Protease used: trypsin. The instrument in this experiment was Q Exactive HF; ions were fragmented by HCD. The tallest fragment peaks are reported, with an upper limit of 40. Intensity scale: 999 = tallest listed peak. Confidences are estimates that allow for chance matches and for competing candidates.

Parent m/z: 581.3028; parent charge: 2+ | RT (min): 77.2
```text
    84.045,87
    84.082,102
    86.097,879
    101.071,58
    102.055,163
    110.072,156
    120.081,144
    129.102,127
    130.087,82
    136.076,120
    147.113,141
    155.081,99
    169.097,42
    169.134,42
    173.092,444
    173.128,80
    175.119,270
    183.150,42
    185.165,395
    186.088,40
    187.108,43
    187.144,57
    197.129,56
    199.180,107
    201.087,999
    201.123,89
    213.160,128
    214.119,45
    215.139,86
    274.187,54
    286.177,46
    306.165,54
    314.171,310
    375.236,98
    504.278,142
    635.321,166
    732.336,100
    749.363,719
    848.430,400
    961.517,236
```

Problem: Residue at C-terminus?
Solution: That is arginine (R).

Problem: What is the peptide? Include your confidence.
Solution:
1. AELVNMETVR: high, 99%

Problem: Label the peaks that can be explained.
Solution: 84.05 -> imm(E-H2O) | 86.10 -> imm(L/I) | 102.06 -> imm(E) | 173.09 -> a2 | 173.13 -> internal TV-CO | 175.12 -> y1 | 185.17 -> internal LV-CO | 201.09 -> b2 | 201.12 -> internal TV | 213.16 -> internal LV | 214.12 -> internal VN | 274.19 -> y2 | 286.18 -> a3 | 314.17 -> b3 | 375.24 -> y3 | 504.28 -> y4 | 635.32 -> y5 | 732.34 -> y6-NH3 | 749.36 -> y6 | 848.43 -> y7 | 961.52 -> y8

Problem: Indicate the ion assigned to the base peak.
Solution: That peak, m/z 201.087, is b2: the first 2 residues (AE), charge 1+.

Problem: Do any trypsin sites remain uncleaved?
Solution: Count: 0.

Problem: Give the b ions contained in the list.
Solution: b2 and b3.

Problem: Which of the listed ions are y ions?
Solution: y1, y2, y3, y4, y5, y6, y7 and y8.